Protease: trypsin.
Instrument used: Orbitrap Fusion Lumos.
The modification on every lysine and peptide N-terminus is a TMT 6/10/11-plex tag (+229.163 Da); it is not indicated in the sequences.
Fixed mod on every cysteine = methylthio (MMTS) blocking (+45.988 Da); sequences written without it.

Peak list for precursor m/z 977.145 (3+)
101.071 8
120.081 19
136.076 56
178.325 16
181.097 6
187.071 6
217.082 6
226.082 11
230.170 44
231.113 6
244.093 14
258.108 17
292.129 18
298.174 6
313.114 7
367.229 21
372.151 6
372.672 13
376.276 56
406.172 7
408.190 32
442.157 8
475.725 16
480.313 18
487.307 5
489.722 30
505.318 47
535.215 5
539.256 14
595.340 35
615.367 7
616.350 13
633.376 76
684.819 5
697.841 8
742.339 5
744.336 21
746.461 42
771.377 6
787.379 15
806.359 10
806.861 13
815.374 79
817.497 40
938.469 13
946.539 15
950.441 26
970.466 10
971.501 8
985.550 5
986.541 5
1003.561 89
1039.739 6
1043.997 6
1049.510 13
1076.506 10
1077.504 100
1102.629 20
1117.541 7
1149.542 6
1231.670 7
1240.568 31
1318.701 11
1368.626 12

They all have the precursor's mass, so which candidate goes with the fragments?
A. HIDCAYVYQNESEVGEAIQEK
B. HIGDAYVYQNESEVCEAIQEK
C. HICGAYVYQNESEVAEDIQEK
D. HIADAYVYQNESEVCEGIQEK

A fits best.

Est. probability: 0.99
Marked peaks: 376.276 y1, 505.318 y2, 633.376 y3, 746.461 y4, 817.497 y5, 946.539 y6, 1003.561 y7, 1102.629 y8, 1231.670 y9, 1318.701 y10, 367.229 b1, 480.313 b2, 595.340 b3, 298.174 b3^2, 744.336 b4, 372.672 b4^2, 815.374 b5, 408.190 b5^2, 489.722 b6^2, 1077.504 b7, 539.256 b7^2, 1240.568 b8, 1368.626 b9, 684.819 b9^2, 806.359 b11^2, 487.307 y2-H2O, 615.367 y3-H2O, 985.550 y7-H2O, 986.541 y7-NH3, 1049.510 y16-NH3^2, 787.379 a5, 187.071 int GE, 217.082 int ES, 226.082 int NE-H2O, 244.093 int NE, 258.108 int QE, 292.129 int YQ, 372.151 int QNE, 406.172 int YQN, 535.215 int YQNE, 101.071 imm. Q, 136.076 imm. Y, 230.170 intact tag, 806.861 b11^2 13C